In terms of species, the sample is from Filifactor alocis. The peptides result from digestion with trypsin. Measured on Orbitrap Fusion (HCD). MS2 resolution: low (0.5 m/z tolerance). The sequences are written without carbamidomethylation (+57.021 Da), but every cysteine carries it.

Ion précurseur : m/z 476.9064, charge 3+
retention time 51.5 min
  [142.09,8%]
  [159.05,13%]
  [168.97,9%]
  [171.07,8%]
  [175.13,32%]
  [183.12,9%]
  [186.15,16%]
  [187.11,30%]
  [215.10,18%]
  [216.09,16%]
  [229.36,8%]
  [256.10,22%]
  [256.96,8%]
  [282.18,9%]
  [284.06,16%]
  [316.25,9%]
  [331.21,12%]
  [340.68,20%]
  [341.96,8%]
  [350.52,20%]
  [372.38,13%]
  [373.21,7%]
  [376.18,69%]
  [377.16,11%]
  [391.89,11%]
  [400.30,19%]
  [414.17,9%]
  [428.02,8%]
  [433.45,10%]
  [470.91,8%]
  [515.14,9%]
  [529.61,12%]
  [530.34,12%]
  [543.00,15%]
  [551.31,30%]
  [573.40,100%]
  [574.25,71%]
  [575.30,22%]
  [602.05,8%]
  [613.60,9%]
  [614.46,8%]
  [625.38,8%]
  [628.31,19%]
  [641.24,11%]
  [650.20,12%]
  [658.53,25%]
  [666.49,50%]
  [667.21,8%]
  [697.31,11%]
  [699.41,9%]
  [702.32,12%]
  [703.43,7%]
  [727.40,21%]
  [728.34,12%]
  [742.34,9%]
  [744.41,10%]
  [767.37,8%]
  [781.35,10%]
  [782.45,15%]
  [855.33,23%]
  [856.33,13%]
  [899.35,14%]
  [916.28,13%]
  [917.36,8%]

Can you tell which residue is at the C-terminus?
Arginine [R].

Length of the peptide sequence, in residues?
The peptide is 12 residues long.

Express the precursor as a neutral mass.
The m/z less the proton mass (1.00728), all multiplied by 3, is 1427.697 Da.

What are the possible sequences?
PWSGAMPEIERR
How sure: high, 99%

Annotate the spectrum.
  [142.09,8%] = ?
  [159.05,13%] = W immonium
  [168.97,9%] = ?
  [171.07,8%] = ?
  [175.13,32%] = y1
  [183.12,9%] = ?
  [186.15,16%] = ?
  [187.11,30%] = ?
  [215.10,18%] = ?
  [216.09,16%] = ?
  [229.36,8%] = ?
  [256.10,22%] = a2
  [256.96,8%] = ?
  [282.18,9%] = ?
  [284.06,16%] = b2
  [316.25,9%] = ?
  [331.21,12%] = y2
  [340.68,20%] = ?
  [341.96,8%] = ?
  [350.52,20%] = ?
  [372.38,13%] = ?
  [373.21,7%] = ?
  [376.18,69%] = ?
  [377.16,11%] = ?
  [391.89,11%] = ?
  [400.30,19%] = y6^2 or a4
  [414.17,9%] = ?
  [428.02,8%] = b4
  [433.45,10%] = ?
  [470.91,8%] = prec-H2O^3
  [515.14,9%] = ?
  [529.61,12%] = ?
  [530.34,12%] = ?
  [543.00,15%] = ?
  [551.31,30%] = ?
  [573.40,100%] = y4
  [574.25,71%] = ?
  [575.30,22%] = ?
  [602.05,8%] = ?
  [613.60,9%] = ?
  [614.46,8%] = ?
  [625.38,8%] = ?
  [628.31,19%] = ?
  [641.24,11%] = ?
  [650.20,12%] = ?
  [658.53,25%] = ?
  [666.49,50%] = y11^2
  [667.21,8%] = ?
  [697.31,11%] = ?
  [699.41,9%] = ?
  [702.32,12%] = y5
  [703.43,7%] = y5+i
  [727.40,21%] = b7
  [728.34,12%] = b7+i
  [742.34,9%] = ?
  [744.41,10%] = ?
  [767.37,8%] = ?
  [781.35,10%] = ?
  [782.45,15%] = ?
  [855.33,23%] = ?
  [856.33,13%] = ?
  [899.35,14%] = ?
  [916.28,13%] = ?
  [917.36,8%] = ?

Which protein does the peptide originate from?
R-phenyllactate dehydratase, medium subunit (fldB, D6GTN5), residues 361 to 372.

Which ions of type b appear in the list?
b2, b4 and b7.

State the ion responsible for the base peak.
The ion at m/z 573.40 is y4, corresponding to the last 4 residues (IERR), charge 1+.

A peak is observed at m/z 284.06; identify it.
m/z 284.06 corresponds to b2, i.e. the first 2 residues (PW), charge 1+.